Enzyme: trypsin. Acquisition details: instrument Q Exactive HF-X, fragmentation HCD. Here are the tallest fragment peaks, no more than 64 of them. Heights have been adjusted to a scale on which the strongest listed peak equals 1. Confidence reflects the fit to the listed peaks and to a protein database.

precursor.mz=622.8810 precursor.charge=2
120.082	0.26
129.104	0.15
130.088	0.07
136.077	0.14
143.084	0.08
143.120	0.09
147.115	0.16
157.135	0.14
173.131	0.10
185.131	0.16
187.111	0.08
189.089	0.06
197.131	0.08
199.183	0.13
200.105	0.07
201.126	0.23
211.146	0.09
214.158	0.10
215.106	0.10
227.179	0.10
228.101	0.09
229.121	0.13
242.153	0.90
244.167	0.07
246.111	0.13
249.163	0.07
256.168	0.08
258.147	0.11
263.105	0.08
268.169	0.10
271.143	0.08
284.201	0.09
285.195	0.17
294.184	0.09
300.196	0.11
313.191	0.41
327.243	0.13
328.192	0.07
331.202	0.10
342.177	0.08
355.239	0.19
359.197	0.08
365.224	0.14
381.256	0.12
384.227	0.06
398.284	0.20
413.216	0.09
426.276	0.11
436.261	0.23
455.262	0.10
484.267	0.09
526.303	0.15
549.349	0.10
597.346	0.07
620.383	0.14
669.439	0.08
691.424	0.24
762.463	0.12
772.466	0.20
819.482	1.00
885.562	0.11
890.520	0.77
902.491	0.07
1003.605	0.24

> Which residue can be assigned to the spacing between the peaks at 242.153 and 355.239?
The match is leucine or isoleucine (L/I): gap 113.086, residue mass 113.084.

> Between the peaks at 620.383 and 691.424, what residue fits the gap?
Here the gap is 71.041, a match for alanine (A) with its residue mass of 71.037.

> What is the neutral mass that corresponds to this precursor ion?
Computed: 1243.747 Da. Method: (m/z − 1.00728) × 2.

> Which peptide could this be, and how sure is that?
AGILAGAAAIAAFK (very strong, 99%)

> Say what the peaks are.
imm. F 120.082, y1-H2O 129.104, y1-NH3 130.088, int. AA 143.084, y1 147.115, int. LA-CO 157.135, int. LA 185.131, int. IL-CO 199.183, int. AGA 200.105, a3 214.158, int. IL 227.179, b3 242.153, int. AAI 256.168, int. AGAA 271.143, int. GIL 284.201, y2 294.184, int. LAGA 313.191, a4 327.243, b4 355.239, y3 365.224, a5 398.284, b5 426.276, y4 436.261, y5 549.349, y6 620.383, y7 691.424, y8 762.463, y9 819.482, y10 890.520, y11 1003.605

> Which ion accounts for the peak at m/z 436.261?
The peak at m/z 436.261 comes from y4, that is, the last 4 residues (AAFK), charge 1+.

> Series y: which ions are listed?
y1, y2, y3, y4, y5, y6, y7, y8, y9, y10 and y11.